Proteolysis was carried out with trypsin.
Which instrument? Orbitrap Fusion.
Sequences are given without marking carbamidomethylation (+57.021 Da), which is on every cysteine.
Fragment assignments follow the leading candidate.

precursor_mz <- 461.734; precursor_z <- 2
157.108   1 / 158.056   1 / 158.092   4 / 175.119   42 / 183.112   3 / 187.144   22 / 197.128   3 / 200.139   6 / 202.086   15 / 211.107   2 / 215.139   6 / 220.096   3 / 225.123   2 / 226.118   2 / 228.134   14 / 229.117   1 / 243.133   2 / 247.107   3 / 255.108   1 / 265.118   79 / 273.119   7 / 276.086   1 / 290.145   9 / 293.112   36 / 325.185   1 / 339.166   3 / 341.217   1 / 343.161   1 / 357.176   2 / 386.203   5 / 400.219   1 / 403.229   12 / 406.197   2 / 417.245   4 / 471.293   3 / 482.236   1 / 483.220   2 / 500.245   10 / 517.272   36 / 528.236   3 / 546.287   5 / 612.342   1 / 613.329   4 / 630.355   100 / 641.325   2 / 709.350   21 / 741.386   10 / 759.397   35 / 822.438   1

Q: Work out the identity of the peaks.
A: 157.11 y1-H2O | 158.09 y1-NH3 | 175.12 y1 | 200.14 internal LN-CO | 225.12 internal EL-H2O | 228.13 internal LN | 229.12 internal ID | 243.13 internal EL | 265.12 a2 | 273.12 y2-NH3 | 290.15 y2 | 293.11 b2 | 339.17 internal ELN-H2O | 341.22 internal LNI | 343.16 internal NID | 357.18 internal ELN | 386.20 y3-NH3 | 403.23 y3 | 406.20 b3 | 500.25 y4-NH3 | 517.27 y4 | 612.34 y5-H2O | 613.33 y5-NH3 | 630.36 y5 | 741.39 y6-H2O | 759.40 y6

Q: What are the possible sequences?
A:
1. YELNIDR - 99%
Probably co-isolated: TLYELER (2+), giving 215.14 b2 | 417.25 y3 | 546.29 y4 | 709.35 y5 | 822.44 y6